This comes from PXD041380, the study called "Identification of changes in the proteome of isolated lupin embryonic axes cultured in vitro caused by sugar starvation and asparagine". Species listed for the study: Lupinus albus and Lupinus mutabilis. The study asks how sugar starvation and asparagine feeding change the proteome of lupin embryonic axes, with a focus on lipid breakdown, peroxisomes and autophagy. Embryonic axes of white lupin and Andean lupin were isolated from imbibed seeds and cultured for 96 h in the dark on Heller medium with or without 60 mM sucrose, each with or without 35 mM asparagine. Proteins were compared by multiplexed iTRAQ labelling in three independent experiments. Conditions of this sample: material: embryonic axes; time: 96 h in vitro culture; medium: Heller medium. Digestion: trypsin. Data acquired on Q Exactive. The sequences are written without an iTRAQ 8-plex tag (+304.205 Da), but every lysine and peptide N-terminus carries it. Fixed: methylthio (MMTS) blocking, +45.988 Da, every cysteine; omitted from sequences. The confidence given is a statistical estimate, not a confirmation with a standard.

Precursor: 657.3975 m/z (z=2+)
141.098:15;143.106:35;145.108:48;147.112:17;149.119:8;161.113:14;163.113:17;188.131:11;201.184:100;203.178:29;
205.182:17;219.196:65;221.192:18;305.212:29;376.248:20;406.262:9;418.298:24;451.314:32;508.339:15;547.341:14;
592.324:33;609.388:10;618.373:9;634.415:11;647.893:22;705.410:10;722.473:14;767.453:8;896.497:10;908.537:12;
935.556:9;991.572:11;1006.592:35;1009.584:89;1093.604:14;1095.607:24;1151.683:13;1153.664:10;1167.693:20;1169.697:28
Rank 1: TADITGK, 90%
Intensity explained: 18%; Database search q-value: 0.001
Marked peaks:
141.098:15 = none;143.106:35 = none;145.108:48 = none;147.112:17 = none;149.119:8 = none;161.113:14 = none;163.113:17 = none;188.131:11 = none;201.184:100 = none;203.178:29 = none;
205.182:17 = none;219.196:65 = none;221.192:18 = none;305.212:29 = cleaved tag;376.248:20 = none;406.262:9 = b1;418.298:24 = none;451.314:32 = y1;508.339:15 = y2;547.341:14 = none;
592.324:33 = b3;609.388:10 = y3;618.373:9 = none;634.415:11 = none;647.893:22 = none;705.410:10 = b4;722.473:14 = y4;767.453:8 = none;896.497:10 = none;908.537:12 = y6;
935.556:9 = none;991.572:11 = none;1006.592:35 = none;1009.584:89 = none;1093.604:14 = none;1095.607:24 = none;1151.683:13 = none;1153.664:10 = none;1167.693:20 = none;1169.697:28 = none